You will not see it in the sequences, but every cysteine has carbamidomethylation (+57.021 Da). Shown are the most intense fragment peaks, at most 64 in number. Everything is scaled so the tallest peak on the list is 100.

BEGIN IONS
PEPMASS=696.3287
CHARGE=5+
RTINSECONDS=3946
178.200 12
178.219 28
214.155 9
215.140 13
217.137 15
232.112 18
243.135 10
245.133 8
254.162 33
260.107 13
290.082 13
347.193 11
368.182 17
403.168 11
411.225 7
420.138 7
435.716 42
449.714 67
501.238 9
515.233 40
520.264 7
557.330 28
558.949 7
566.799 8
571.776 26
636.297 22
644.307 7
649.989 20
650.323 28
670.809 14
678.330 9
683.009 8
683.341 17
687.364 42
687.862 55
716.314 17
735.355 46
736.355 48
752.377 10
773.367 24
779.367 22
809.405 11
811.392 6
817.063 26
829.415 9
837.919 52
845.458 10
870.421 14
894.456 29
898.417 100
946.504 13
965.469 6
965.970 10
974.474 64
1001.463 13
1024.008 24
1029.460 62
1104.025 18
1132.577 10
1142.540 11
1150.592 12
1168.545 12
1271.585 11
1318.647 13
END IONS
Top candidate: RPHETGGYMLECVCLGNGKGEWTCKPIAEK (confident)
Modified residues: only the fixed ones
Molecular formula: C148H233N43O46S4
Mass error: -0.8 ppm
Backbone bonds with an ion: 19 of 29
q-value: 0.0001
Protein's organism: Macaca mulatta
Order not fixed by the main ion series: R1-P2, H3-E4, T5-G6, N17-K19, G20-E21, C24-K25, P26-I27, A28-K30
Ion assignments: 347.193 y(3), 557.330 y(5), 845.458 y(7), 946.504 y(8), 1132.577 y(9), 566.799 y(9)^2, 1318.647 y(11), 809.405 y(14)^2, 837.919 y(15)^2, 558.949 y(15)^3, 894.456 y(16)^2, 974.474 y(17)^2, 649.989 y(17)^3, 1024.008 y(18)^2, 683.009 y(18)^3, 1104.025 y(19)^2, 736.355 y(19)^3, 1168.545 y(20)^2, 779.367 y(20)^3, 817.063 y(21)^3, 254.162 b(2), 520.264 b(4), 678.330 b(6), 735.355 b(7), 368.182 b(7)^2, 898.417 b(8), 449.714 b(8)^2, 1029.460 b(9), 515.233 b(9)^2, 1142.540 b(10), 571.776 b(10)^2, 1271.585 b(11), 636.297 b(11)^2, 716.314 b(12)^2, 965.469 y(17)-H2O^2, 965.970 y(17)-NH3^2, 870.421 a(8), 1001.463 a(9), 215.140 internal-LE-CO, 217.137 internal-ML-CO, 232.112 internal-CV-CO, 243.135 internal-LE, 245.133 internal-ML, 260.107 internal-CV, 290.082 internal-EC, 403.168 internal-LEC, 411.225 internal-PIAE, 420.138 internal-CVC, 650.323 y(17)^3 M+1, 683.341 y(18)^3 M+1

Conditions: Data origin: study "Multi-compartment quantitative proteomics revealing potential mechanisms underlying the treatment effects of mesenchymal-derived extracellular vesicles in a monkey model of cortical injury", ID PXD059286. The sample was sourced from Macaca mulatta. The sample: material: depleted plasma; health: cortical injury of primary motor cortex; time: 14 days after injury (before second infusion). Proteins were digested with trypsin. Data were collected with HCD fragmentation on Orbitrap Fusion Lumos.